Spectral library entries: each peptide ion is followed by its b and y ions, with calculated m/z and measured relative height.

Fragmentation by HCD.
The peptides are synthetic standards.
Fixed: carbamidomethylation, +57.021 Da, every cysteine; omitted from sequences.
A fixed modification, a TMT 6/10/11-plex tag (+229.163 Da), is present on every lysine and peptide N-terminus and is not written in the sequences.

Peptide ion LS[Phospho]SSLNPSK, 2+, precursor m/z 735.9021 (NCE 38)
343.254 <42> "b1", 376.276 <31> "y1", 463.308 <8> "y2", 510.253 <5> "b2", 560.361 <100> "y3", 597.285 <1> "b3",
674.403 <33> "y4", 684.317 <1> "b4", 787.488 <10> "y5", 874.520 <9> "y6", 911.444 <6> "b6", 961.552 <13> "y7",
1128.550 <1> "y8"

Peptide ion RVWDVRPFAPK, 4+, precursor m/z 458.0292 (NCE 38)
193.639 <12> "b1++", 237.168 <36> "y2++", 243.174 <2> "b2++", 336.213 <3> "b3++", 347.877 <7> "b6+++", 376.276 <47> "y1",
380.228 <2> "b7+++", 386.271 <4> "b1", 393.727 <70> "b4++", 429.250 <6> "b8+++", 443.261 <17> "b5++", 452.929 <5> "b9+++",
472.798 <5> "y6++", 473.328 <100> "y2", 485.280 <4> "b10+++", 521.311 <5> "b6++", 522.332 <66> "y7++", 544.366 <16> "y3",
579.845 <14> "y8++", 643.372 <6> "b8++", 672.885 <7> "y9++", 678.891 <7> "b9++", 691.434 <3> "y4", 722.419 <6> "y10++",
727.417 <2> "b10++", 786.446 <16> "b4", 788.487 <11> "y5", 885.514 <3> "b5"

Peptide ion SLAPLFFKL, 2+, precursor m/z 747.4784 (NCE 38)
317.202 <60> "b1", 430.286 <78> "b2", 489.360 <26> "y2", 497.320 <2> "y6++", 501.323 <100> "b3", 598.376 <5> "b4",
636.428 <22> "y3", 681.931 <17> "b8++", 711.460 <15> "b5", 783.497 <18> "y4", 858.529 <12> "b6", 896.581 <4> "y5",
993.633 <51> "y6", 1005.597 <6> "b7", 1064.671 <14> "y7", 1177.755 <6> "y8"

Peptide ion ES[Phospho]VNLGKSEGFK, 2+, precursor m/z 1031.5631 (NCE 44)
359.213 <99> "b1", 376.276 <100> "y1", 523.344 <28> "y2", 580.366 <63> "y3", 709.408 <15> "y4", 796.440 <27> "y5",
1210.720 <20> "y7"

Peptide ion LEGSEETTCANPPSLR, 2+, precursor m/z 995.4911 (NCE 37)
175.119 <45> "y1", 288.203 <7> "y2", 343.254 <55> "b1", 375.235 <4> "y3", 472.288 <67> "y4", 529.318 <17> "b3",
569.341 <100> "y5", 616.350 <19> "b4", 683.383 <16> "y6", 745.393 <29> "b5", 754.421 <14> "y7", 759.846 <1> "y14++",
874.436 <34> "b6", 914.451 <11> "y8", 975.483 <18> "b7", 1015.499 <14> "y9", 1076.531 <12> "b8", 1116.547 <24> "y10",
1236.562 <15> "b9", 1245.589 <16> "y11", 1307.599 <12> "b10", 1374.632 <8> "y12", 1421.642 <31> "b11", 1461.664 <7> "y13",
1518.685 <29> "y14", 1647.728 <19> "y15", 1815.863 <4> "b15"

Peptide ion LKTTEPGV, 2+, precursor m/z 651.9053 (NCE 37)
175.108 <5> "y2", 272.160 <46> "y3", 343.254 <8> "b1", 451.807 <22> "b4++", 516.329 <100> "b5++", 564.855 <17> "b6++",
593.366 <20> "b7++", 700.512 <4> "b2", 801.560 <3> "b3", 902.608 <7> "b4", 960.556 <5> "y7", 1031.650 <23> "b5"

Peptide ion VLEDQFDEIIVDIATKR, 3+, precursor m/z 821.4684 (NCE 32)
175.119 <18> "y1", 329.239 <30> "b1", 352.734 <6> "y4++", 409.276 <100> "y5++", 442.323 <15> "b2", 466.790 <6> "y6++",
516.324 <6> "y7++", 571.365 <18> "b3", 572.866 <9> "y8++", 629.408 <15> "y9++", 633.424 <6> "y3", 686.392 <36> "b4",
693.930 <33> "y10++", 704.462 <12> "y4", 751.443 <6> "y11++", 814.451 <24> "b5", 817.546 <12> "y5", 824.977 <6> "y12++",
889.006 <27> "y13++", 932.573 <21> "y6", 946.520 <15> "y14++", 961.519 <9> "b6", 1011.041 <12> "y15++", 1031.641 <24> "y7",
1067.583 <36> "y16++", 1076.546 <21> "b7", 1205.589 <33> "b8", 1257.809 <3> "y9", 1318.673 <15> "b9", 1431.757 <3> "b10",
1645.852 <12> "b12"

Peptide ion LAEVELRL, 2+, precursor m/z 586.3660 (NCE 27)
343.254 <12> "b1", 401.287 <100> "y3", 520.819 <25> "b7++", 530.330 <100> "y4", 543.334 <25> "b3", 771.445 <75> "b5"